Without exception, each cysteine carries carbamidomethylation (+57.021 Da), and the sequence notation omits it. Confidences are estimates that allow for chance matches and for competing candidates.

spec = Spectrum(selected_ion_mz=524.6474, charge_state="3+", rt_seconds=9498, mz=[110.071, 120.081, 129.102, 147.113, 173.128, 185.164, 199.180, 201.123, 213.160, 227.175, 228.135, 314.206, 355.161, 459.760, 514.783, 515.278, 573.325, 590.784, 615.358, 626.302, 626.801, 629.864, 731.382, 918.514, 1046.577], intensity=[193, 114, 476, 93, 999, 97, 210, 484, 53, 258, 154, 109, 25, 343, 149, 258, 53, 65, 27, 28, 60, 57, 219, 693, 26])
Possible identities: {"SLLLVQPGQVFSRK": "90%"}
Formula: C72H122N20O19; Mass error: +0.5 ppm; From protein: Outer membrane protein assembly factor BamA (bamA, Q88HI4); Protein's organism: Pseudomonas putida
Fragment annotation: 147.113 -> y1, 918.514 -> y8, 459.760 -> y8^2, 1046.577 -> y9, 573.325 -> y10^2, 629.864 -> y11^2, 201.123 -> b2, 314.206 -> b3, 129.102 -> y1-H2O, 514.783 -> y9-H2O^2, 515.278 -> y9-NH3^2, 173.128 -> a2, 185.164 -> int LV-CO, 199.180 -> int LL-CO, 213.160 -> int LV, 227.175 -> int LL, 228.135 -> int VQ, 120.081 -> immonium F

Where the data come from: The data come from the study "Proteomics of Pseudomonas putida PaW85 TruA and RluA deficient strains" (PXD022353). Origin (species): Pseudomonas putida KT2440. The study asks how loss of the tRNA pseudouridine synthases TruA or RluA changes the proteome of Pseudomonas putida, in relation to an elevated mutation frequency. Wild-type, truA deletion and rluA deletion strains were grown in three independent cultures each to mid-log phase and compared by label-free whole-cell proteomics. Protease used: trypsin. Instrument used: LTQ Orbitrap XL.